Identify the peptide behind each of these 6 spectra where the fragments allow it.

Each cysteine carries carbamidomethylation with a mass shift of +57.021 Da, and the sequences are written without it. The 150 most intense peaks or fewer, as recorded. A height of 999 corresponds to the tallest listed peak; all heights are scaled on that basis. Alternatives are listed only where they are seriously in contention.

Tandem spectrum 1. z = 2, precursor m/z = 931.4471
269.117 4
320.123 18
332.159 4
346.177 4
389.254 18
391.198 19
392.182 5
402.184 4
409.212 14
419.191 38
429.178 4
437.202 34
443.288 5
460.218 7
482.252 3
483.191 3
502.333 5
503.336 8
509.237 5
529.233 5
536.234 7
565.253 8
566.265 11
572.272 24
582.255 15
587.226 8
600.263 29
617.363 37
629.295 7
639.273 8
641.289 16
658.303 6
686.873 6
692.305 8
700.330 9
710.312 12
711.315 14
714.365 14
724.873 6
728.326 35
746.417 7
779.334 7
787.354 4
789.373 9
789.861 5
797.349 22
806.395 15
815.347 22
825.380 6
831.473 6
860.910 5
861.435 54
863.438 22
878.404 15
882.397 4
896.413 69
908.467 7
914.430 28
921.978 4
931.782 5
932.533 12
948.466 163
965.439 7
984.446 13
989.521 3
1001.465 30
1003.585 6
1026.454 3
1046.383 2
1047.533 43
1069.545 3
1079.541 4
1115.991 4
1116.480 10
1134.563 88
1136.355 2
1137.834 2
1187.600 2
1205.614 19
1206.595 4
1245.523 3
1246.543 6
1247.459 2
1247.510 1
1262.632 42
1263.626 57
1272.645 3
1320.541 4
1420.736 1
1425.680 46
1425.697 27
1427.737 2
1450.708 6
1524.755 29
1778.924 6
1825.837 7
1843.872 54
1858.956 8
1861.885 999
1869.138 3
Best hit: YSSVYGASVSDEDLK[+86.0368]R (probable)
Molecular formula: C80H124N20O31 | Explained intensity: 81% | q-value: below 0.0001 | Source protein: MICOS complex subunit Mic19 (Chchd3, Q9CRB9) | Residues whose order the peaks leave open: Y1-S2, K15-R16
Peak labels: precursor at 1861.885, y7 at 948.466, y9 at 1134.563, b9-H2O at 896.413, y11 M+1 at 1263.626, y6 at 861.435, y12 at 1425.680, y8 at 1047.533, y11 at 1262.632, b4-H2O at 419.191, y4 at 617.363, b7 at 728.326, b4 at 437.202, b10 at 1001.465, b5 at 600.263, y13 at 1524.755, b9 at 914.430, a5 at 572.272, b8-H2O at 797.349, b8 at 815.347, y10 at 1205.614, VYGA internal at 391.198, b3-H2O at 320.123, y2 at 389.254, y14++ at 806.395, b5-H2O at 582.255, a4 at 409.212, b7-H2O at 710.312, b11 at 1116.480, a7 at 700.330, b6-H2O at 639.273, y5 at 746.417, y3 at 502.333, b12 at 1245.523, y10-H2O at 1187.600

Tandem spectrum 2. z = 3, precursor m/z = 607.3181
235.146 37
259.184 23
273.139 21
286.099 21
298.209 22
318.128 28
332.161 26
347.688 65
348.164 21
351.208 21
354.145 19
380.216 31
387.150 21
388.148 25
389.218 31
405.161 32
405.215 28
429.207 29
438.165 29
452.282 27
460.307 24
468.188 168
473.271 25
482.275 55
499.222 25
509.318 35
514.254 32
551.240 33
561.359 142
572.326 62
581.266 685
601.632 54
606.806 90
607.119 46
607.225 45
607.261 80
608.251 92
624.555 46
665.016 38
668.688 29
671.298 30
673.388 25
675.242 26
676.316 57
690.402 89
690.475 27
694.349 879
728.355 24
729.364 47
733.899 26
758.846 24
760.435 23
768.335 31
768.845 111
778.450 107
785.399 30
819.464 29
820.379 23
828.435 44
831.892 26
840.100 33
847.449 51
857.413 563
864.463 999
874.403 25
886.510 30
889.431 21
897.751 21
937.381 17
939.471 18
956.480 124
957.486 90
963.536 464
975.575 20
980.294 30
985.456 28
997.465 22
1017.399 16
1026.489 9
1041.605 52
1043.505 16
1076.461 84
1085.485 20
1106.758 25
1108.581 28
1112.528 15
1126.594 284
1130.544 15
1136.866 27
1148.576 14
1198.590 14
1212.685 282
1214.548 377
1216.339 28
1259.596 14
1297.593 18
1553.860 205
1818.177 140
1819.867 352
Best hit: HSENILYVSSETIK[+72.0211]K (uncertain); or HSENILYVSSETIKK[+72.0211] (outside chance)
Positional isomers that this scan does not fully resolve.
Source protein: Glycine N-acyltransferase (Glyat, Q91XE0)
Peak labels, taking the likeliest candidate: y7 at 864.463, b6 at 694.349, b5 at 581.266, b7 at 857.413, y8 at 963.536, y9 at 1126.594, b4 at 468.188, y4 at 561.359, b8 at 956.480, b8 M+1 at 957.486, y5 at 690.402, y8++ at 482.275, precursor-NH3+++ at 601.632, y7-NH3 at 847.449, SSET internal at 405.161, y6++ at 389.218, y6-H2O++ at 380.216, b7++ at 429.207, SET internal at 318.128, y9-H2O at 1108.581, y12++ at 733.899, y5-NH3 at 673.388, y8-H2O++ at 473.271, y3 at 460.307, b13-H2O++ at 728.355, b3 at 354.145, b8-NH3 at 939.471, b9 at 1043.505, b10-H2O at 1112.528, b10 at 1130.544, b11 at 1259.596, b9-NH3 at 1026.489

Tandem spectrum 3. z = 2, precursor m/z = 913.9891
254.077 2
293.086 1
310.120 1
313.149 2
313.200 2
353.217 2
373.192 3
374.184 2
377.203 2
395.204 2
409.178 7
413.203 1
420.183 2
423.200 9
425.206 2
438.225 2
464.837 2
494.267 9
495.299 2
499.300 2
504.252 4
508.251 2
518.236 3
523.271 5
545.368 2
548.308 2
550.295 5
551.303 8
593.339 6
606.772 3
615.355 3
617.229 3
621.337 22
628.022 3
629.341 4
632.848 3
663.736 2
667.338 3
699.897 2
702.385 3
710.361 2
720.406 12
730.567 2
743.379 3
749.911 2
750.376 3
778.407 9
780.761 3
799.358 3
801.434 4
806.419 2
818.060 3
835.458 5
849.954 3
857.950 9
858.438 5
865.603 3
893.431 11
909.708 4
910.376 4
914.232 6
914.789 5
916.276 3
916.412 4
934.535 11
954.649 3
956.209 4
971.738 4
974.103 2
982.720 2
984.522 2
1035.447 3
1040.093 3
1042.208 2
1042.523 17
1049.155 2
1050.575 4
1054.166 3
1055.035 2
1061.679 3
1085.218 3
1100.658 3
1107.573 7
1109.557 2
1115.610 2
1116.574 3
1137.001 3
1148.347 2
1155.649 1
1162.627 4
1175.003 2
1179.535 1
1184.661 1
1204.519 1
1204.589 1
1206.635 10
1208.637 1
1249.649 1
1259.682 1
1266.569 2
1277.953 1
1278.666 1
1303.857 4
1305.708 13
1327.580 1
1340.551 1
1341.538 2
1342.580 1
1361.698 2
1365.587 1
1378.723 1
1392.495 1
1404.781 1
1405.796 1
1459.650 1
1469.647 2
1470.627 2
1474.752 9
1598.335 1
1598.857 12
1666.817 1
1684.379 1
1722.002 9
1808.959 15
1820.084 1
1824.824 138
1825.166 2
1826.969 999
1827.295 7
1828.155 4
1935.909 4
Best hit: LN[+0.9840]GHVVVK[+86.0368]DLDIFDR (uncertain)
Peak labels: precursor at 1826.969, b6 at 621.337, y10 at 1305.708, b7 at 720.406, y13 at 1598.857, b8 at 934.535, y7 at 893.431, y9 at 1206.635, y6 at 778.407, b4 at 423.200, y8 at 1107.573, a6 at 593.339, y4 at 550.295, b5-H2O at 504.252, a4 at 395.204, y11 M+1 at 1405.796, y11 at 1404.781

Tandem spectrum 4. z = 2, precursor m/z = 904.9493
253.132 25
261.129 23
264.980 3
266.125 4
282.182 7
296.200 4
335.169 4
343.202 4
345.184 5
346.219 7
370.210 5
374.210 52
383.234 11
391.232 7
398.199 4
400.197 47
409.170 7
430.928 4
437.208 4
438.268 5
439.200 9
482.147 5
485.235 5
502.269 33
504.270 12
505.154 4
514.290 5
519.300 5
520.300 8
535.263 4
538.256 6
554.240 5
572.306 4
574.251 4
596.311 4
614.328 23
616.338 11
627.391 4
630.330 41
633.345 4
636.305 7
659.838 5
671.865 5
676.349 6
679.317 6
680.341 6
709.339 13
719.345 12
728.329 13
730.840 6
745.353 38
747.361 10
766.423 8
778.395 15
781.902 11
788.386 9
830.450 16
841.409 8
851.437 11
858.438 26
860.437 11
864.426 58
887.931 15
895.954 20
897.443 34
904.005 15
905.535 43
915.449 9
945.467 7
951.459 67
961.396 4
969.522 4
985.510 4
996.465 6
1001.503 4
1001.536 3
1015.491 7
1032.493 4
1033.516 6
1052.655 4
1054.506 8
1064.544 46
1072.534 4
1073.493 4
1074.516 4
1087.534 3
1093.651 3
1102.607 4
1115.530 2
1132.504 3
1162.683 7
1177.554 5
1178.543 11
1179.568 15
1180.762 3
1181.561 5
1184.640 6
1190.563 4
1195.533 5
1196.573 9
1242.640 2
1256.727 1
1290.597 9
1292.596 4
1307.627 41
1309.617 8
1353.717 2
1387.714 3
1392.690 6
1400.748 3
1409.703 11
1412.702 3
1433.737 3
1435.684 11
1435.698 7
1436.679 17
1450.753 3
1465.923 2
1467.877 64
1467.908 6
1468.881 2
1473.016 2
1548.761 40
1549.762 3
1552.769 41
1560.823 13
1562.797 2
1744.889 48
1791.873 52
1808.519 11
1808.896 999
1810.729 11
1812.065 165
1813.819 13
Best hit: M[+15.9949]LLQQDLSSYK[+86.0368]FPH (probable)
Molecular formula: C82H125N19O25S | Explained intensity: 64% | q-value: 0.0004 | Source protein: Acyl-coenzyme A synthetase ACSM2, mitochondrial (Acsm2, Q8K0L3) | Residues whose order the peaks leave open: M1-L2, P13-H14
Peak labels: precursor at 1808.896, y7 at 951.459, y6 at 864.426, b3 at 374.210, y3 at 400.197, y8 at 1064.544, y10 at 1307.627, b5 at 630.330, y12 at 1548.761, b6 at 745.353, b4 at 502.269, b7 at 858.438, y2 at 253.132, y4 at 614.328, b2 at 261.129, precursor-H2O++ at 895.954, y11 M+1 at 1436.679, a7 at 830.450, y9 at 1179.568, b6-NH3 at 728.329, y11-H2O++ at 709.339, b11 at 1409.703, y11 at 1435.684, b10-NH3 at 1178.543, y10-NH3 at 1290.597, b7-NH3 at 841.409, a3 at 346.219, b8 at 945.467, b9-NH3 at 1015.491, b11-NH3 at 1392.690, b4-CH4SO at 438.268, b4-NH3 at 485.235, LQQ internal at 370.210, b10-H2O at 1177.554, b9 at 1032.493, y12 M+1 at 1549.762

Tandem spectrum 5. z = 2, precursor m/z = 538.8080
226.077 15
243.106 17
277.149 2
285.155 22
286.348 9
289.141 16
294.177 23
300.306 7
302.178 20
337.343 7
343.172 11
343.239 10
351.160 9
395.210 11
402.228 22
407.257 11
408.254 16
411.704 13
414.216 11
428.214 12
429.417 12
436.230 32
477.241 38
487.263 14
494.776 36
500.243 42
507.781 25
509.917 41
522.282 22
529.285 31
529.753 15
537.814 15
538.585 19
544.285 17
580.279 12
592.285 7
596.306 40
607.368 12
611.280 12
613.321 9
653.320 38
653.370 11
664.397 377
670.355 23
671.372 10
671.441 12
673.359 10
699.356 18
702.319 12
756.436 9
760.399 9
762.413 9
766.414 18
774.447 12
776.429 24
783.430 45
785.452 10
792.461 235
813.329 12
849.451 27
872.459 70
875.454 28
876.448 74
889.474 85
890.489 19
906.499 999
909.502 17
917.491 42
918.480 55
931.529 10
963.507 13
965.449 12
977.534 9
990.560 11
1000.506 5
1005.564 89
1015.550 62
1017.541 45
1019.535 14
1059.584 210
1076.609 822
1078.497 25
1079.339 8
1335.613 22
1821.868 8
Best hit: AVNQGK[+72.0211]IFK (probable)
Molecular formula: C49H81N13O14 | Explained intensity: 66% | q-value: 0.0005 | Source protein: Elongation factor 1-gamma (Eef1g, Q9D8N0) | Residues whose order the peaks leave open: F8-K9
Peak labels: y7 at 906.499, precursor at 1076.609, y5 at 664.397, y6 at 792.461, y8 at 1005.564, y7-NH3 at 889.474, b7 at 783.430, NQGK[+72.0211] internal at 500.243, b6-NH3 at 653.320, y8-NH3++ at 494.776, y2 at 294.177, b6 at 670.355, b3 at 285.155, b7-NH3 at 766.414, NQ internal at 243.106, y4 at 607.368, y3 at 407.257, y2-NH3 at 277.149

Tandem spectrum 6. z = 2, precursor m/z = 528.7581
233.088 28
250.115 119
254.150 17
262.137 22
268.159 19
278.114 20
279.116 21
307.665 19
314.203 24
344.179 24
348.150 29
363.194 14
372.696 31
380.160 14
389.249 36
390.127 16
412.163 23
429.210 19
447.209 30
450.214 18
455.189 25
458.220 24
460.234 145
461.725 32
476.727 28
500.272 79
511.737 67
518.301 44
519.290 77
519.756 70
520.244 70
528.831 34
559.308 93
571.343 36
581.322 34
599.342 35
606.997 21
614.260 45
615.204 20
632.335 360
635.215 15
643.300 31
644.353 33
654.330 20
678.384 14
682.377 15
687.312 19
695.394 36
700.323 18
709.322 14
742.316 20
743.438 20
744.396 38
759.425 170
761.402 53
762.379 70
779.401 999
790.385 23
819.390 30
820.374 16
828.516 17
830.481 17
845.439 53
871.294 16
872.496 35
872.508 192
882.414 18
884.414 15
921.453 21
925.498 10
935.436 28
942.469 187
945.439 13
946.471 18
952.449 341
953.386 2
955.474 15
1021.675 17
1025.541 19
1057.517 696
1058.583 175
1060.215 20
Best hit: NYFNEK[+86.0368]R (probable)
Molecular formula: C47H69N13O15 | Explained intensity: 38% | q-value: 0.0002 | Source protein: Small ribosomal subunit protein mS31 (Mrps31, Q61733) | Residues whose order the peaks leave open: none
Peak labels: y5 at 779.401, y4 at 632.335, y6 at 942.469, a2 at 250.115, precursor-H2O++ at 519.756, precursor-NH3++ at 520.244, y5-NH3 at 762.379, y5-H2O at 761.402, y3 at 518.301, y2 at 389.249, b2 at 278.114, y4-H2O++ at 307.665, b6 at 882.414

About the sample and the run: The sample analysed here came from Mus musculus. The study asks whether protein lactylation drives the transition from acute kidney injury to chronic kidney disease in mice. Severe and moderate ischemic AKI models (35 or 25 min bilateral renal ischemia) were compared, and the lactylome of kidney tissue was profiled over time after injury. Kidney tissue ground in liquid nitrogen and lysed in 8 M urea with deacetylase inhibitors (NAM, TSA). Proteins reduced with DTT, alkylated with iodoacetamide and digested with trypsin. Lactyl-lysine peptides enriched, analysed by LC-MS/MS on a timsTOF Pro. Proteins were proteolysed with trypsin. Data acquired on timsTOF Pro. Where isotope peaks gave a fragment's charge, it was converted to its singly charged m/z.